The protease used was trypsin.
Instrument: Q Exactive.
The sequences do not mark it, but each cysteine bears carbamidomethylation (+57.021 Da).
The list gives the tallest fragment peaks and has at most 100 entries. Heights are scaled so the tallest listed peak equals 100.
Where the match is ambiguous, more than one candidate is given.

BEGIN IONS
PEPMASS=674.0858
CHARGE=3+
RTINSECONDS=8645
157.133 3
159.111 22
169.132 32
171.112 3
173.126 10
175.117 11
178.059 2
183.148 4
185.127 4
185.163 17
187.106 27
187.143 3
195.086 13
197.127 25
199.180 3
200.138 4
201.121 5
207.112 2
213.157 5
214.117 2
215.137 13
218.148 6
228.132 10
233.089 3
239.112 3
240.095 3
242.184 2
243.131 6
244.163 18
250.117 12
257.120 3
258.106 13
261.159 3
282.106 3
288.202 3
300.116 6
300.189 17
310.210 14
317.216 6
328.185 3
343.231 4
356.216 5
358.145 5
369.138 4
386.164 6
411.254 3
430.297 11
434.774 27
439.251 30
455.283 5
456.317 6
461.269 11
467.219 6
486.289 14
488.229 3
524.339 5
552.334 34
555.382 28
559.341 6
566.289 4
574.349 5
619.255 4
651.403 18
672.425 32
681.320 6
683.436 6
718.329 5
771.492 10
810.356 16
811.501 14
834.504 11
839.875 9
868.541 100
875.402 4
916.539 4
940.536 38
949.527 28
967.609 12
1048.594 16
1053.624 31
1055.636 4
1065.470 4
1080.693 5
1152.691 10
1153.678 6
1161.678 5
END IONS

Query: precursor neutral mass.
2019.236 Da; that is (m/z − 1.00728) times 3.

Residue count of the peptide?
Peptide length = 18 residues.

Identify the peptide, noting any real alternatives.
KITLVQQELVPVLELVAK
Probability: 99%

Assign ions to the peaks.
159.111 = y3 2+, 169.132 = internal-VP-CO, 171.112 = internal-VA, 185.163 = internal-LV-CO, 187.143 = internal-IT-CO, 197.127 = internal-VP, 200.138 = y2-H2O, 201.121 = y2-NH3, 213.157 = internal-LV, 215.137 = internal-IT, 218.148 = y2, 228.132 = internal-VQ, 240.095 = internal-QE-H2O, 242.184 = b2, 243.131 = internal-EL, 257.120 = internal-QQ, 258.106 = internal-QE, 300.189 = y3-NH3, 310.210 = internal-LVP, 317.216 = y3, 343.231 = b3, 356.216 = internal-LEL, 386.164 = internal-QQE, 430.297 = y4, 434.774 = y8 2+, 439.251 = internal-ELVP, 455.283 = internal-VLEL, 456.317 = b4, 552.334 = internal-PVLEL, 555.382 = b5, 559.341 = y5, 651.403 = internal-PVLELV, 672.425 = y6, 683.436 = b6, 771.492 = y7, 811.501 = b7, 868.541 = y8, 940.536 = b8, 967.609 = y9, 1053.624 = b9, 1080.693 = y10, 1152.691 = b10

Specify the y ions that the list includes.
y2, y3, y4, y5, y6, y7, y8, y9 and y10.

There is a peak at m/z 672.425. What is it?
The ion at m/z 672.425 is y6, corresponding to the last 6 residues (LELVAK), charge 1+.

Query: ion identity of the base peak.
Identity of m/z 868.541: y8 - the last 8 residues (PVLELVAK), charge 1+.

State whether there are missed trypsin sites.
After K1; 1 in total.